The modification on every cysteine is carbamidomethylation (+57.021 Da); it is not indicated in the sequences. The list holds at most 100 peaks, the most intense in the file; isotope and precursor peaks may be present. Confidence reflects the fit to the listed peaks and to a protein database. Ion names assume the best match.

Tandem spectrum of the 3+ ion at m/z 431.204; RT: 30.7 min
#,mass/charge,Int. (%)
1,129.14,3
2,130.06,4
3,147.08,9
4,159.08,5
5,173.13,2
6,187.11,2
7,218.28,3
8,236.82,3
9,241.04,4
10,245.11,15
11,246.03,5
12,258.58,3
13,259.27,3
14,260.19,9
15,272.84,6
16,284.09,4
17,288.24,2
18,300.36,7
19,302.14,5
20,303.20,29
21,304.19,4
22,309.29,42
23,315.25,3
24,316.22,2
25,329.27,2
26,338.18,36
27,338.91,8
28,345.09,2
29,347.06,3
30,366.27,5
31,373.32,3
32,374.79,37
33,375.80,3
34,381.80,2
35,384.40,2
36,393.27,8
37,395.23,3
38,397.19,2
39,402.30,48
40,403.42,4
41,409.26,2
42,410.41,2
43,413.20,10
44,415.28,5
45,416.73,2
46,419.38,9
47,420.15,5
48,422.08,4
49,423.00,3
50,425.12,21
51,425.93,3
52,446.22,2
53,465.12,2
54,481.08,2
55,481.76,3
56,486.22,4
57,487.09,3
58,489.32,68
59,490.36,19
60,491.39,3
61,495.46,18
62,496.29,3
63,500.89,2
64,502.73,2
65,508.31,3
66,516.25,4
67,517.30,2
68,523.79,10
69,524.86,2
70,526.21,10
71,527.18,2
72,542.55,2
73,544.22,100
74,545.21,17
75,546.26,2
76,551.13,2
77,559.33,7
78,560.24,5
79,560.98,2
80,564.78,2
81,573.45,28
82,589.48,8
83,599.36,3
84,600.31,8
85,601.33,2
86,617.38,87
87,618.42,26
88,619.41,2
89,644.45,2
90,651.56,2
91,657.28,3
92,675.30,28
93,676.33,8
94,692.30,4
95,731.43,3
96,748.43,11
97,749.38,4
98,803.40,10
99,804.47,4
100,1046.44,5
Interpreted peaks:
y1 +K 147.08
y3 +GV 303.20
y4 +W 489.32
y4(2+) 245.11
y5 +Q 617.38
y5(2+) 309.29
y6 +M 748.43
y6(2+) 374.79
b2 +DG 173.13
b3 +E 302.14
b5 +EL 544.22
b6 +M 675.30
b6(2+) 338.18
b7 +Q 803.40
b7(2+) 402.30
b8(2+) +W 495.46
b9 +G 1046.44
b9(2+) 523.79
b10(2+) +V 573.45
y1-H2O 129.14
y5-NH3 600.31
b3-H2O 284.09
b4-H2O 413.20
b5-H2O 526.21
b6-H2O 657.28
b7-H2O(2+) 393.27
immonium W 159.08
y4 isotope 490.36
b5-H2O isotope 527.18
b5 isotope 545.21
y5-NH3 isotope 601.33
y5 isotope 618.42
b6 isotope 676.33
y6 isotope 749.38
b7 isotope 804.47
Top candidate: DGEELMQWGVK, firm
Explained intensity: 75%
From protein: Carbon monoxide dehydrogenase (acsE, A0A0U3EME7)
Location: 55-65
Organism: Eubacterium limosum
Residues whose order the peaks leave open: D1-G2, E4-L5

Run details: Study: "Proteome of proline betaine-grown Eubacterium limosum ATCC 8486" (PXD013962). The sample analysed here came from Eubacterium limosum. Recorded for this sample: strain: ATCC 8486; material: cells; medium: defined medium with 50 mM proline betaine; treatment: growth substrate proline betaine. Proteolysis was carried out with trypsin. The instrument in this experiment was Orbitrap Fusion. Fragment tolerance: 0.5 m/z.